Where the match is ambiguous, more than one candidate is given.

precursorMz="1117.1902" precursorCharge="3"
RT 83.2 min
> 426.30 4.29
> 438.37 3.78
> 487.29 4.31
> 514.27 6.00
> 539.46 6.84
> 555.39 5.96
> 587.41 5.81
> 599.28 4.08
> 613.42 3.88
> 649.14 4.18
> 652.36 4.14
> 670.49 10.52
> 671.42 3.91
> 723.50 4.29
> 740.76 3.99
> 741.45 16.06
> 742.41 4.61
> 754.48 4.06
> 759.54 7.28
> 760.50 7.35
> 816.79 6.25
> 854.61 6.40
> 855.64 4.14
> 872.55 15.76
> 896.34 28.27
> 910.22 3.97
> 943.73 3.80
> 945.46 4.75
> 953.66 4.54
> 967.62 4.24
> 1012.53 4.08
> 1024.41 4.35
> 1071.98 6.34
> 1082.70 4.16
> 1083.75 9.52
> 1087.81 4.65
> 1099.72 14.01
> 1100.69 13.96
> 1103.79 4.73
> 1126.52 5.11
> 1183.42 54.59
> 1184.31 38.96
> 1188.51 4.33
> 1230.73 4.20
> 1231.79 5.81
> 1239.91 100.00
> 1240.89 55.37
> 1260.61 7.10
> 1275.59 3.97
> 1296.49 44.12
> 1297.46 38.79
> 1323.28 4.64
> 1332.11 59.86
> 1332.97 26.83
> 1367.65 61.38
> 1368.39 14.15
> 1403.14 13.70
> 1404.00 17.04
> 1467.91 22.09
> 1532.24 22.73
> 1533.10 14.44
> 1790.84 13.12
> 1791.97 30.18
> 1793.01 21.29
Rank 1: TWEEAAAILDC[Carbamidomethyl]TVEELQQC[Carbamidomethyl]NGHAALTYQK [0.90]
Mods: carbamidomethylation on C11 and carbamidomethylation on C19
Chemical formula: C143H221N39O50S2
Precursor mass error: +2.9 ppm
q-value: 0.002
Source protein: LysM domain-containing protein (Tb05.45E22.300, Q57Z45)
Species: Trypanosoma brucei
Measured neutral mass: 3348.549 Da
Stretches of unproven order: W2-E4, D10-C11, T12-V13, E14-A23, Y27-K29
Fragment assignments:
* 1239.91 = y21(2+)
* 1332.11 = y23(2+)
* 1183.42 = y20(2+)
* 1296.49 = y22(2+)
* 741.45 = b7-H2O
* 872.55 = b8
* 1403.14 = y25(2+)
* 1083.75 = y28(3+)
* 1260.61 = b11
* 539.46 = y4
* 945.46 = y16(2+)
* 742.41 = b7-H2O+i
* 723.50 = y6
* 967.62 = b9-H2O
* 1230.73 = y21-H2O(2+)
* 652.36 = y5
* 599.28 = b5-H2O
* 438.37 = y3

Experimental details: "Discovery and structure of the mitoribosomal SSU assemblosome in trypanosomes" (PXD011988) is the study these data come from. Sample species: Trypanosoma brucei brucei TREU927. Sample conditions: strain: TREU927; material: affinity-purified mitoribosomal small subunit assembly intermediate. Enzyme: trypsin. For these measurements the instrument was LTQ Orbitrap Elite. Low-resolution MS/MS; allow 0.5 m/z on fragment masses.